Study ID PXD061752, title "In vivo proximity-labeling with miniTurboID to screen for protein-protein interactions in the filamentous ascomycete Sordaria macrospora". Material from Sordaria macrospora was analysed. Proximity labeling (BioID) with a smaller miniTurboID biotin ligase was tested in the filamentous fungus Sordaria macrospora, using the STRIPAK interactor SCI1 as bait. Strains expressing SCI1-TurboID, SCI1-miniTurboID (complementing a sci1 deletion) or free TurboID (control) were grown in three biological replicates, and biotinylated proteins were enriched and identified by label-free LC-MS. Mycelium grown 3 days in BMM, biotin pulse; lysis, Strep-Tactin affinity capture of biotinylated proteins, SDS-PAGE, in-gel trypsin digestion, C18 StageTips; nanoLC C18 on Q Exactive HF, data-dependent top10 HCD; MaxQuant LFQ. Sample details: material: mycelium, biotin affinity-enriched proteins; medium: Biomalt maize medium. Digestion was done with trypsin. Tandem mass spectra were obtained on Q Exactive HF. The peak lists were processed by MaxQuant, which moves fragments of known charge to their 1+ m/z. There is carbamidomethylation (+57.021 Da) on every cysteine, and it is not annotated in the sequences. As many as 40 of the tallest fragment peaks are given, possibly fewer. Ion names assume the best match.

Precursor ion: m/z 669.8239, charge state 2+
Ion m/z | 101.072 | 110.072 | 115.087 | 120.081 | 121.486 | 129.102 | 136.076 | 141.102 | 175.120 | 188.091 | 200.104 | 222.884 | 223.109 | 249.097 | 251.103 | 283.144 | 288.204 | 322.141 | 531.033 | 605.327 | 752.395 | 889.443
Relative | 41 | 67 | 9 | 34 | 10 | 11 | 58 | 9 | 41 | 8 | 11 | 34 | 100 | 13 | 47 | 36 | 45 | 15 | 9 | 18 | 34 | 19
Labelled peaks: y1 = 175.12, y2 = 288.20, y5 = 605.33, y6 = 752.40, b2 = 251.10, b3 = 322.14, a2 = 223.11, int. AQ = 200.10, Imm-Q = 101.07, Imm-H = 110.07, Imm-F = 120.08, Imm-Y = 136.08
Proposed peptides:
- SYAQHFTSELR [high]
PTMs: none
Elemental formula: C59H87N17O19
Error: -2.4 ppm
Bond coverage: 6 of 10
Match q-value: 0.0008
Source protein: S-adenosyl-L-methionine-dependent methyltransferase (SMACR_09840, A0A8S8Z961)
Position in protein: 311-321
Protein's organism: Sordaria macrospora
Order not fixed by the main ion series: S1-Y2, Q4-H5, T7-E9